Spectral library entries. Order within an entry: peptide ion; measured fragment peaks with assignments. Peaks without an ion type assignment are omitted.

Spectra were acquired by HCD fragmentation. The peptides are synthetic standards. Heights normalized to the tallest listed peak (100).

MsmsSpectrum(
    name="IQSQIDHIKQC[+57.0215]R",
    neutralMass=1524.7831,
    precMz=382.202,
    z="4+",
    m_z=[110.07,112.09,158.09,175.12,198.09,214.15,216.10,223.16,225.10,225.12,242.15,251.15,253.09,318.12,335.15,352.70,366.18,421.23,439.23,445.20,446.18,463.21,469.73,478.74,535.28,574.28,590.80,591.30,687.36,704.39,841.44,956.47],
    RelativeIntensity=[50,3,4,16,10,4,14,19,13,5,6,10,34,5,15,4,20,25,4,4,10,38,6,11,6,12,12,100,6,47,10,6],
    ann=["H immonium","R-NH3 immonium","y1-NH3+","y1+","int(QS-H2O)","a2+","int(QS)","int(HI-CO)","int(DH-CO)","b2-NH3+","b2+","int(HI)","int(DH)","y2-NH3+","y2+","y5++","int(IDH)","y6++","b4-H2O+","y3-H2O+","y3-NH3+","y3+","y7-H2O++","y7++","y8++","y4-NH3+","y9-NH3++","y4+","y5-NH3+","y5+","y6+","y7+"]
)
Match confidence: 99%

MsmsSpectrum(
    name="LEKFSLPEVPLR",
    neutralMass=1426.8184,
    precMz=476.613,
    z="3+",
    m_z=[120.08,158.09,175.12,183.15,193.13,199.11,211.14,215.14,227.10,235.11,240.13,243.13,258.14,271.18,288.20,298.18,326.17,346.71,353.22,355.71,363.20,367.24,368.23,371.23,385.26,387.20,405.21,423.22,467.30,484.32,500.29,518.30,577.34,587.31,595.36,605.33,613.37,690.42,693.40,700.40,710.42,718.41,910.54,1057.61],
    RelativeIntensity=[10,3,38,9,11,18,8,11,36,2,9,8,3,5,9,2,8,4,4,17,3,4,28,4,100,3,3,2,4,65,6,5,7,6,10,10,47,3,2,4,53,9,3,3],
    ann=["F immonium","y1-NH3+","y1+","int(LP-CO)","y3++","int(PE-CO)","int(LP)","a2+","int(PE)","int(FS)","int(EK-H2O)","b2+","int(EK)","y2-NH3+","y2+","y5-H2O++","int(PEV)","y6-H2O++","b3-H2O+","y6++","int(KFS)","y3-H2O+","y3-NH3+","b3+","y3+","int(EKF-H2O)","int(EKF)","int(PEVP)","y4-NH3+","y4+","b4-H2O+","b4+","a5+","b5-H2O+","y5-H2O+","b5+","y5+","a6+","y6-NH3+","b6-H2O+","y6+","b6+","y8+","y9+"]
)
Match confidence: 99%

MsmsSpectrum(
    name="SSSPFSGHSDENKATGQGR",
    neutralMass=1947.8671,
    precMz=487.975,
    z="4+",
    m_z=[102.05,110.07,120.08,147.08,157.06,157.10,175.07,175.12,185.09,217.13,244.09,245.13,332.16,360.20,416.22,417.22,422.70,481.89,518.27,530.91,538.26,563.26,572.77,581.77,589.30,592.28,641.30,650.30,678.81,713.32,713.82,717.39,722.33,795.86,844.39],
    RelativeIntensity=[31,31,30,53,32,24,32,13,11,38,23,15,10,10,12,50,34,33,99,39,16,62,10,28,100,23,11,28,30,18,21,13,78,42,11],
    ann=["E immonium","H immonium","F immonium","a2+","b2-H2O+","int(SP-CO)","b2+","y1+","int(SP)","int(PF-CO)","b3-H2O+","int(PF)","int(SPF)","y3+","y8++","y4+","y16++++","y14+++","y5+","y15+++","y10++","y16+++","y11-H2O++","y11++","y6+","y17+++","y12-H2O++","y12++","y13++","y14-H2O++","y14-NH3++","y7+","y14++","y15++","y16++"]
)
Match confidence: 99%

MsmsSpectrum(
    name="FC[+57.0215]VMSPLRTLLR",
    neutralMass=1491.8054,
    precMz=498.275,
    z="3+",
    m_z=[120.08,175.12,280.11,308.11,407.17,434.79,449.25,478.31,543.83,593.36,673.37],
    RelativeIntensity=[19,2,4,16,3,3,3,7,38,100,37],
    ann=["F immonium","y1+","a2+","b2+","b3+","y7++","y11+++","y8++","y9++","y10++","y11++"]
)
Match confidence: 99%